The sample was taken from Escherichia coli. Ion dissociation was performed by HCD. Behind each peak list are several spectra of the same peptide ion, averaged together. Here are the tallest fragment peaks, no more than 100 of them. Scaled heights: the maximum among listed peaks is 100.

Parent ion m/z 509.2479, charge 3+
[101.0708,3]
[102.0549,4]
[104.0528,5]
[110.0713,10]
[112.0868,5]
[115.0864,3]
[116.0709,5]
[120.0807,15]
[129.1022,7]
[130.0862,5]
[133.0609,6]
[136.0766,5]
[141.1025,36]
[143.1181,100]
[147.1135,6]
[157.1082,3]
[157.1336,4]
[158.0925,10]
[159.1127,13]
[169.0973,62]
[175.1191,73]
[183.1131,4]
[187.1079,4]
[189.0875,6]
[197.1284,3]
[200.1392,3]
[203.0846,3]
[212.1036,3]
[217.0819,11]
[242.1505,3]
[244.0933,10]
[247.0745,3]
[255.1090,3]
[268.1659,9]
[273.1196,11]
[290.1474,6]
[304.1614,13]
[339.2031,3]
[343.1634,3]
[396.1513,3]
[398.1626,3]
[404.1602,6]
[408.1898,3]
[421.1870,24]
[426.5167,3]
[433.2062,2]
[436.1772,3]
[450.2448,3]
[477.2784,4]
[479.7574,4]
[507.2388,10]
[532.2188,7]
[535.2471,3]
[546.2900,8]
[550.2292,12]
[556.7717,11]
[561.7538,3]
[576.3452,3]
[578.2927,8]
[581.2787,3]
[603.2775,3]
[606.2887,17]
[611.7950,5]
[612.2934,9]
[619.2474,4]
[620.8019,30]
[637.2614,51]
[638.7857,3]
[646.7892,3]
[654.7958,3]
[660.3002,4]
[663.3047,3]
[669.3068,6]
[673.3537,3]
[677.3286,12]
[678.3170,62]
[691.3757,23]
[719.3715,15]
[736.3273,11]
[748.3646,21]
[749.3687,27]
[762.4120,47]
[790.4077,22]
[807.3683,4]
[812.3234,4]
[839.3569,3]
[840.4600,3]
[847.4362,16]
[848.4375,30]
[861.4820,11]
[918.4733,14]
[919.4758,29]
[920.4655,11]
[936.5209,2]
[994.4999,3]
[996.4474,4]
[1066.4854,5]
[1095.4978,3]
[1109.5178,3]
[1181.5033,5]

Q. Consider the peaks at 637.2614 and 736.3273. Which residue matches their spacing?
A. Subtraction gives 99.0659, which matches the residue mass of valine (V) (99.0684).

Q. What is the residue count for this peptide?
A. 14 residues long.

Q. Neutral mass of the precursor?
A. Multiplying (m/z − 1.00728) by 3 gives a neutral mass of 1524.722 Da.

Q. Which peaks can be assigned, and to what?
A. y1 +R at 175.12, y2 +D at 290.15, y3 +M at 421.19, y4 +E at 550.23, y5 +S at 637.26, y6 +V at 736.33, y7 +A at 807.37, y12++ at 678.32, b4 at 436.18, b5 +V at 535.25, b6 +A at 606.29, b7 +L at 719.37, b8 +A at 790.41, y1-H2O at 157.11, y1-NH3 at 158.09, y2-NH3 at 273.12, y3-NH3 at 404.16, y4-H2O at 532.22, y5-H2O at 619.25, y12-H2O++ at 669.31, a2 at 143.12, a4 at 408.19, a6 at 578.29, a7 at 691.38, a8 at 762.41, internal VS-CO at 159.11, internal VS-H2O at 169.10, internal VS at 187.11, internal SE-CO at 189.09, internal SE at 217.08, internal MD at 247.07, imm. Q at 101.07, imm. E at 102.05, imm. M at 104.05, imm. R-NH3 at 112.09

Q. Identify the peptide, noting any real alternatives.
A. GIDQVALAVSEMDR plus a sodium ion in place of a proton (+21.982 Da), site not determined
Est. probability: 99%
Also possible: none in contention